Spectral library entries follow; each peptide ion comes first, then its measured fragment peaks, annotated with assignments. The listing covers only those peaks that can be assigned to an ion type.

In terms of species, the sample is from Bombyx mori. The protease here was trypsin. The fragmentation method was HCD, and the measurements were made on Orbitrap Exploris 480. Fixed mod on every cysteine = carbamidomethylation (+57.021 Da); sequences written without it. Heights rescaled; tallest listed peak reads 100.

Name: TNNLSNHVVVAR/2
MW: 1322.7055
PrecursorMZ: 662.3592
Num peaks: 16
158.093 9 y1-NH3
175.119 62 y1
200.140 12 int(NL-CO)
216.098 100 b2
228.135 9 int(NL)
229.094 13 int(NN)
246.156 28 y2
313.113 15 b3-NH3
330.141 47 b3
345.225 27 y3
444.293 39 y4
543.363 32 y5
680.423 24 y6
794.465 23 y7
864.476 11 y8-NH3
881.496 65 y8
Probability correct: 99%